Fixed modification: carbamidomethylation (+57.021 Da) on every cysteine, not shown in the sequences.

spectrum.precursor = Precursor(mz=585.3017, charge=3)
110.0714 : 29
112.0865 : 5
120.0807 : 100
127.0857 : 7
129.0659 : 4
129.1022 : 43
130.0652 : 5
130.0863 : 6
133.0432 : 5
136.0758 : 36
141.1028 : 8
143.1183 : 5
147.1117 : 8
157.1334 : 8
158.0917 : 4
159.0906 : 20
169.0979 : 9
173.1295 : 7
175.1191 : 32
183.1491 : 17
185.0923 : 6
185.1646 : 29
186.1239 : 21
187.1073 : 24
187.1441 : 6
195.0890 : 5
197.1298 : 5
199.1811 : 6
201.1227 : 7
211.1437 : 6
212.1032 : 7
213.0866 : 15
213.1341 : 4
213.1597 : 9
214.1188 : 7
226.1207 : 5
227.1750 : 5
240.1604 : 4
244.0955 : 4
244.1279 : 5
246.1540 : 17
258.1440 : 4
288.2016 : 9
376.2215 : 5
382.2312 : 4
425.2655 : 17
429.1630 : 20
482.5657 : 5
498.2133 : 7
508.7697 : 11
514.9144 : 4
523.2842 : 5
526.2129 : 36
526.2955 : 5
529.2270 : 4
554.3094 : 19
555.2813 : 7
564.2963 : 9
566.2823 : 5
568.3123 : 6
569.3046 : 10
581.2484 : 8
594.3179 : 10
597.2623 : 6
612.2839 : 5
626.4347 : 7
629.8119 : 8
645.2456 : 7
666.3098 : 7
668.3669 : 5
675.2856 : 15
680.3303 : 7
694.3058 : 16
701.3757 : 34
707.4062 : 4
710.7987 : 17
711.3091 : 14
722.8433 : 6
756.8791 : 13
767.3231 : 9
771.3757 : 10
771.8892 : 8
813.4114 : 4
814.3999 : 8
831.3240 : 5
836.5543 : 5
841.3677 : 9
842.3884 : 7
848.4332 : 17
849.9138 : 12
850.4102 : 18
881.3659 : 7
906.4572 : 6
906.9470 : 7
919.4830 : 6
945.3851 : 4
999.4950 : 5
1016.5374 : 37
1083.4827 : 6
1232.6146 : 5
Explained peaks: 120.0807 is immonium F, 1016.5374 is y8, 526.2129 is int PPDTD, 701.3757 is y5, 175.1191 is y1, 185.1646 is a2, 110.0714 is immonium H, 429.1630 is int PDTD, 554.3094 is y4, 848.4332 is y6, 425.2655 is y3, 508.7697 is y8^2+, 771.3757 is y13^2+, 213.1597 is b2, 288.2016 is y2, 919.4830 is y7, 722.8433 is y12^2+, 906.4572 is b9, 112.0865 is immonium R-NH3, 999.4950 is y8-NH3, 1232.6146 is y10, 566.2823 is y9^2+, 213.1341 is y3^2+, 158.0917 is y1-NH3
Assignment: VLPPDTDPAFFEHLR
P(correct): 99%
Modifications: none
Calculated monoisotopic mass: 1752.8835 Da
Matched intensity: 40%
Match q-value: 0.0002
From protein: Nicotinate phosphoribosyltransferase (NAPRT, Q6XQN6)
Position in protein: 83-97
Precursor neutral mass: 1752.883 Da
Cleavage: one end was not made by the enzyme
Order not shown by the fragments: V1-L2, P4-D5

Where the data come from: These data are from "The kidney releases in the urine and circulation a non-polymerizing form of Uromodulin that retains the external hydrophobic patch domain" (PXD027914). Sample organism: Homo sapiens. Enzyme used for proteolysis: trypsin. These are HCD spectra.